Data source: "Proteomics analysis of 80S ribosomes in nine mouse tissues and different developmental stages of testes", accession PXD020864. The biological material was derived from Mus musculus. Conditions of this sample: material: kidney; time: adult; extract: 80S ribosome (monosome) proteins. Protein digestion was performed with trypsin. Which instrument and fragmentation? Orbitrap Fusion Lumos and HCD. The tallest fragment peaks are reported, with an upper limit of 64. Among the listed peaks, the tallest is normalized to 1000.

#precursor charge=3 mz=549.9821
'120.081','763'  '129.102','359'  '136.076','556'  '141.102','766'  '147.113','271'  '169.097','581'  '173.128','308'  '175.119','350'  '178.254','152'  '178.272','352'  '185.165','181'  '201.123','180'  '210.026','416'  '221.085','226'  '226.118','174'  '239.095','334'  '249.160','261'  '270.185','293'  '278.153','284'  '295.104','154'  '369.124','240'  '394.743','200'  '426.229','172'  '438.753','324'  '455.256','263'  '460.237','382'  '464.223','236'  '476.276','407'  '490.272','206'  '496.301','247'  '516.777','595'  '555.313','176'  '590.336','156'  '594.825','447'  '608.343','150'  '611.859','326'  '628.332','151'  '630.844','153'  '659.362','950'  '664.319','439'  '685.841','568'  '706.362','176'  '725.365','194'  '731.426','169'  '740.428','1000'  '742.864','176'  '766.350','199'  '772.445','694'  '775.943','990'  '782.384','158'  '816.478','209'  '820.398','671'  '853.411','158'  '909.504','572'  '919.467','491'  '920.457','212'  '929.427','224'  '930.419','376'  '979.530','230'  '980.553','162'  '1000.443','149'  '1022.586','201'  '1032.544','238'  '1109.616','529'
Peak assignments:
175.119,y(1)
496.301,y(4)
659.362,y(5)
772.445,y(6)
909.504,y(7)
455.256,y(7)^2
1022.586,y(8)
1109.616,y(9)
555.313,y(9)^2
611.859,y(10)^2
740.428,y(13)^2
775.943,y(14)^2
169.097,b(2)
226.118,b(3)
426.229,b(5)
438.753,b(9)^2
731.426,y(13)-H2O^2
608.343,b(7)-H2O
141.102,a(2)
173.128,internal SL-CO
201.123,internal SL
136.076,Imm-Y
Potential peptides:
  PAGSLISLHIYALHR (confident, 99%)
PTMs: none
Chemical formula: C76H122N22O19
Calculated mass: 1646.9257 Da
Precursor mass error: -0.7 ppm
Explained intensity: 44%
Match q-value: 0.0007
Taxon: Mus musculus
Observed mass: 1646.924 Da
Residues whose order the peaks leave open: S4-L5, A12-H14